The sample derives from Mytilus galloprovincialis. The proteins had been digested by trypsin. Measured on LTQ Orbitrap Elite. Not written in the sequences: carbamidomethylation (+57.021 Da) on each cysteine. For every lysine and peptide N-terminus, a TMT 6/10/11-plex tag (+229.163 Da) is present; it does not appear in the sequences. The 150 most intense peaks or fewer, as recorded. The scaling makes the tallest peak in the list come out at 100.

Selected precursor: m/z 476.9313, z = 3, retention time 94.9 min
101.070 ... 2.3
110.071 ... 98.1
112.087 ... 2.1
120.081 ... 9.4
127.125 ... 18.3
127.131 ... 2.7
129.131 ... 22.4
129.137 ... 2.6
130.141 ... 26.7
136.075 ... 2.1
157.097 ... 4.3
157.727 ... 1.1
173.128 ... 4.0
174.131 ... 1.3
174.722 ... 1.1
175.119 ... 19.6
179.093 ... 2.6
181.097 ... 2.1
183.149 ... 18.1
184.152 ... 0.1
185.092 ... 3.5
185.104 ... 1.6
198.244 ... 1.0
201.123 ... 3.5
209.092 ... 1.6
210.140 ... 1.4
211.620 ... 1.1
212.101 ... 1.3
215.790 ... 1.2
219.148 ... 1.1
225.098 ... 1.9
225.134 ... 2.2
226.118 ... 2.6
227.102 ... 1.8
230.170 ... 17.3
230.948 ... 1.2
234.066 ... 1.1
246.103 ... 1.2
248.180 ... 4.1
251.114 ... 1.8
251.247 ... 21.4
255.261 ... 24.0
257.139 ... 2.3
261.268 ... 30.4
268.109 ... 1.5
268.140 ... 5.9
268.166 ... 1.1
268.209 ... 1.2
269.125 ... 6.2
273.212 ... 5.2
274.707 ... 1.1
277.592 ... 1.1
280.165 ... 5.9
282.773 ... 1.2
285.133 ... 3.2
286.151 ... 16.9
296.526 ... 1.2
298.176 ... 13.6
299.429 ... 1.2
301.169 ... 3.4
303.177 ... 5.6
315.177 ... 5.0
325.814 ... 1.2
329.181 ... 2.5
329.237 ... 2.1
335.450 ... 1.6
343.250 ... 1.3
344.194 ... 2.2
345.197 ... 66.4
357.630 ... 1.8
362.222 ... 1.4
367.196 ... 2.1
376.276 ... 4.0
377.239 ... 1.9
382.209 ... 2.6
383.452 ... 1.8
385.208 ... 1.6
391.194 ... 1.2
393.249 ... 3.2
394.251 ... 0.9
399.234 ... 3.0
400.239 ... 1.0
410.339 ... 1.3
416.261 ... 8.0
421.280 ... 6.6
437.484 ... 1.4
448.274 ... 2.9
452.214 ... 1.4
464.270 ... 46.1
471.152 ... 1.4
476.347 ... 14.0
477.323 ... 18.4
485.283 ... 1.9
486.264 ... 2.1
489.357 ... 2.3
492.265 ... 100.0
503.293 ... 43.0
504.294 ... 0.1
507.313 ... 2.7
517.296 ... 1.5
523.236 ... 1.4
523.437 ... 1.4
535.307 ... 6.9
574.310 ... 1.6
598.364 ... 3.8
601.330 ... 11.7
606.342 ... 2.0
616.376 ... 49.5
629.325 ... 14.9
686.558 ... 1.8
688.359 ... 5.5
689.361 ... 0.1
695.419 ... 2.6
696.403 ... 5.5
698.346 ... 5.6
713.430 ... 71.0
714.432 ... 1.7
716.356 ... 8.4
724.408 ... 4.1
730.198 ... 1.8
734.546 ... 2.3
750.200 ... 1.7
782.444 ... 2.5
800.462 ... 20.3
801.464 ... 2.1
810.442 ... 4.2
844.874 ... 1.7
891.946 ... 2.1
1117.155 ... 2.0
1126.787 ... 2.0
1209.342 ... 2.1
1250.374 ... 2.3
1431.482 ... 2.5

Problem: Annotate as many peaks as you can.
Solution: 175.119 (y1 +R) | 303.177 (y2 +Q) | 416.261 (y3 +I) | 503.293 (y4 +S) | 616.376 (y5 +L) | 713.430 (y6 +P) | 800.462 (y7 +S) | 345.197 (b1 +D) | 492.265 (b2 +F) | 629.325 (b3 +H) | 716.356 (b4 +S) | 286.151 (y2-NH3) | 399.234 (y3-NH3) | 485.283 (y4-H2O) | 486.264 (y4-NH3) | 598.364 (y5-H2O) | 695.419 (y6-H2O) | 696.403 (y6-NH3) | 782.444 (y7-H2O) | 698.346 (b4-H2O) | 464.270 (a2) | 601.330 (a3) | 688.359 (a4) | 157.097 (internal SP-CO) | 173.128 (internal LS-CO) | 185.092 (internal SP) | 201.123 (internal LS) | 225.098 (internal HS) | 257.139 (internal FH-CO) | 280.165 (internal SPL-H2O) | 285.133 (internal FH) | 298.176 (internal SPL) | 329.181 (internal SIQ) | 385.208 (internal SPLS) | 101.070 (Q immonium) | 110.071 (H immonium) | 112.087 (R-NH3 immonium) | 120.081 (F immonium) | 230.170 (cleaved tag) | 127.125 (reporter) | 127.131 (reporter) | 129.131 (reporter) | 129.137 (reporter) | 130.141 (reporter) | 174.131 (internal LS-CO isotope) | 400.239 (y3-NH3 isotope) | 504.294 (y4 isotope) | 689.361 (a4 isotope) | 714.432 (y6 isotope) | 801.464 (y7 isotope)

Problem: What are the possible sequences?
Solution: DFHSPLSIQR
Reliability: secure